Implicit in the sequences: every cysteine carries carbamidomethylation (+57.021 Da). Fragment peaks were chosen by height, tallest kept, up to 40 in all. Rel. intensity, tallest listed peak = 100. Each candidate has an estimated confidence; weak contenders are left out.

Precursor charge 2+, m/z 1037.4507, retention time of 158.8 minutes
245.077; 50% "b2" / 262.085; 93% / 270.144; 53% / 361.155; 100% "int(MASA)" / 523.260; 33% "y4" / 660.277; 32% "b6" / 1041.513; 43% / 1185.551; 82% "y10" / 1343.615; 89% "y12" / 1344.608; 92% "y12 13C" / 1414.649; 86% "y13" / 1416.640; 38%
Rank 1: DEVGQMASAFNAMQAGYQR [90%]
PTMs: none
Intensity explained: 71%
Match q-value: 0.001
Neutral mass: 2072.887 Da
Stretches of unproven order: D1-E2, V3-M6, S8-A9, F10-A15, G16-R19

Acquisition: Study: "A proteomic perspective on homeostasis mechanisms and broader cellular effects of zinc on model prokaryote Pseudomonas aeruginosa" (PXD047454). Species sampled: Pseudomonas aeruginosa PAO1. Conditions of this sample: material: cells; medium: M9 minimal medium; time: 16 h (mid-log phase). Enzyme: trypsin. What were the spectra measured on? Q Exactive.